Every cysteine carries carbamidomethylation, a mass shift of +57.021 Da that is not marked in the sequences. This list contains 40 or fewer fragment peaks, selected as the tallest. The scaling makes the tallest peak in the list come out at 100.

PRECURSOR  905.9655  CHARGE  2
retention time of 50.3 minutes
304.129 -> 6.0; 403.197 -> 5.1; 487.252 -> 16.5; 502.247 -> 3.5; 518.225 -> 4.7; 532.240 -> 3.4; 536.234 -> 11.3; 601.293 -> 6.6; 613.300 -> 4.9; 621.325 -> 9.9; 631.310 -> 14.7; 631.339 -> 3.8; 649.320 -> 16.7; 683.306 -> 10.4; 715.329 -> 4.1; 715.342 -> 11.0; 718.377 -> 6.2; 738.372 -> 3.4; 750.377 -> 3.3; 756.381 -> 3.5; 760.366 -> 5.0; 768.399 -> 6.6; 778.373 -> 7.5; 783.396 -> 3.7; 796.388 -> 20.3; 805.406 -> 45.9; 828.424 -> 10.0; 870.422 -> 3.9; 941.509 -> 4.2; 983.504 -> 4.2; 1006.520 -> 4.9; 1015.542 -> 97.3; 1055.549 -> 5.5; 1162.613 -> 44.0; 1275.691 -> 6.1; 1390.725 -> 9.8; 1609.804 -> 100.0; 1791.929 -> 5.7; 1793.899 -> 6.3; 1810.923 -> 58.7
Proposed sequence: FSSVDIFPISSGEAGGIK (prob. 90%)
Chemical formula: C82H127N19O27; Calculated mass: 1809.9149 Da; Matched intensity: 62%; Cleavages seen: 7 of 17; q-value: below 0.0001; From protein: T9SS C-terminal target domain-containing protein (D1632_13480, A0A3M7L7M7); Organism: Chryseobacterium nematophagum; Precursor neutral mass: 1809.916 Da; Stretches of unproven order: F1-V4, P8-I9, G12-K18
Matched peaks:
ion	m/z
y7	631.339
y8	718.377
y9	805.406
y11	1015.542
y12	1162.613
y13	1275.691
y14	1390.725
b5	536.234
b6	649.320
b7	796.388
b9	1006.520
b3-H2O	304.129
b4-H2O	403.197
b5-H2O	518.225
b6-H2O	631.310
b7-H2O	778.373
a6	621.325
p	1810.923

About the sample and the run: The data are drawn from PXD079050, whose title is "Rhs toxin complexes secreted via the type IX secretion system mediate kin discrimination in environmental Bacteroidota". The analysed material came from Chryseobacterium nematophagum. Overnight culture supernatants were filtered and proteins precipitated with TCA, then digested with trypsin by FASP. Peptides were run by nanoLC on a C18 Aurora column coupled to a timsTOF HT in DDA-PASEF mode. Conditions of this sample: material: culture supernatant (secreted proteins); genotype: wild type; time: overnight culture; extract: TCA precipitation. The enzyme used for digestion was trypsin. The spectra were recorded on timsTOF HT.